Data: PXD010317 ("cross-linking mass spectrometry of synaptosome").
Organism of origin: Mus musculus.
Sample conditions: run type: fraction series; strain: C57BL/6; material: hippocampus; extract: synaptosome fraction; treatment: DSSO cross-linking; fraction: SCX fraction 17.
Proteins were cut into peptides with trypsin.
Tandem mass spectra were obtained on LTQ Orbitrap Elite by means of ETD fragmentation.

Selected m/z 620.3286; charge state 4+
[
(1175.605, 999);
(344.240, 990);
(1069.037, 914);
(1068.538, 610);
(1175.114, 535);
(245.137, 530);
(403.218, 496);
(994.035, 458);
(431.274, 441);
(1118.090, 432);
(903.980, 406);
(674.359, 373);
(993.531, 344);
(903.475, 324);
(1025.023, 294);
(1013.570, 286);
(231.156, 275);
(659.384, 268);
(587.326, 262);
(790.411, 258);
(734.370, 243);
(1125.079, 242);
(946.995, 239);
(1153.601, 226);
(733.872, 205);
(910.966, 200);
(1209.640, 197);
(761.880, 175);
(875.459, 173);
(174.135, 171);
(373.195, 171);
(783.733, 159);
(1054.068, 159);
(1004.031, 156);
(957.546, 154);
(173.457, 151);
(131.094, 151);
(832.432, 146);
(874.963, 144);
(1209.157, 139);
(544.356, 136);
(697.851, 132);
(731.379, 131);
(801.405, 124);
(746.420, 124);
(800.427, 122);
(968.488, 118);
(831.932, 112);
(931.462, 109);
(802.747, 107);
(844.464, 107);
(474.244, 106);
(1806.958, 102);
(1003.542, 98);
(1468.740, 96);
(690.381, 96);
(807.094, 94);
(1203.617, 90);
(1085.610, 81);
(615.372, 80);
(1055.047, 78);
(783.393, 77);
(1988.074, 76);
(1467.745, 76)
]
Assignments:
690.38	y6
131.09	z1 +K
245.14	z2 +N
373.20	z3 +Q
474.24	z4 +T
587.33	z5 +L
674.36	z6 +S
731.38	z7 +G
844.46	z8 +L
957.55	z9 +L
1085.61	z10 +Q
733.87	z13²⁺ +EDH
831.93	z15²⁺ +VP
910.97	z17²⁺ +SA
968.49	z18²⁺ +D
1025.02	z19²⁺ +L
1068.54	z20²⁺ +S
1125.08	z21²⁺ +L
1153.60	z22²⁺ +G
174.14	c1 +R
231.16	c2 +G
344.24	c3 +L
431.27	c4 +S
544.36	c5 +L
659.38	c6 +D
746.42	c7 +S
1013.57	c10 +AVP
697.85	c13²⁺ +EDH
761.88	c14²⁺ +Q
874.96	c16²⁺ +LL
903.48	c17²⁺ +G
947.00	c18²⁺ +S
1003.54	c19²⁺ +L
1054.07	c20²⁺ +T
1118.09	c21²⁺ +Q
1175.11	c22²⁺ +N
783.73	c22³⁺
1467.75	z13+H
734.37	z13²⁺ iso1
832.43	z15²⁺ iso1
875.46	c16²⁺ iso1
903.98	c17²⁺ iso1
1069.04	z20²⁺ iso1
1468.74	z13+H iso1
Peptide call: RGLSLDSAVPEDHQLLGSLTQNK
Confidence in the match: 99%
Monoisotopic mass: 2477.2874 Da
Precursor error: -0.9 ppm
Cleavages seen: 19 of 22
Observed mass: 2477.285 Da
Order not shown by the fragments: V9-P10, E11-H13